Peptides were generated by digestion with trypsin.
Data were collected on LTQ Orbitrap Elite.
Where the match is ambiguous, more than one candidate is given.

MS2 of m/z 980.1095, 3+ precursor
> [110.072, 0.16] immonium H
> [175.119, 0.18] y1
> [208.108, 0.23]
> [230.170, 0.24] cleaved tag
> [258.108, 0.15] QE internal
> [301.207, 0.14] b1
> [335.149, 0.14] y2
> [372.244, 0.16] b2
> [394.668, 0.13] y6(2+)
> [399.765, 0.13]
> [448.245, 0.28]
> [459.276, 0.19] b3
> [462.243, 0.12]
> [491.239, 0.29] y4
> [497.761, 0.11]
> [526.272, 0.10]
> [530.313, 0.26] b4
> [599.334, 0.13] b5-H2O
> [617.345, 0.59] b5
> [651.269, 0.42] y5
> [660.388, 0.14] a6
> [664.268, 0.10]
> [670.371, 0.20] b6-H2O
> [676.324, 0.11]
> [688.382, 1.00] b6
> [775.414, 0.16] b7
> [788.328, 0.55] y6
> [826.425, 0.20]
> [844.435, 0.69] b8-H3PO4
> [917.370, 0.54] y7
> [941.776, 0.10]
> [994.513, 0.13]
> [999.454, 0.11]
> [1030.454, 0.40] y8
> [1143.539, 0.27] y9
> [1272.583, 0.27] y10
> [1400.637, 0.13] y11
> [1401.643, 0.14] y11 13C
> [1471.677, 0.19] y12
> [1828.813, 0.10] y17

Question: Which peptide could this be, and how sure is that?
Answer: [TMT6plex]-AASASASS[Phospho]PAGGGGEAQELLEHC[Carbamidomethyl]GVC[Carbamidomethyl]R, 0.99

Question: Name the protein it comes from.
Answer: Transcription intermediary factor 1-beta (Trim28, O08629), residues 45 to 71.

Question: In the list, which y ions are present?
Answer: y1, y2, y4, y5, y6, y7, y8, y9, y10, y11, y12 and y17.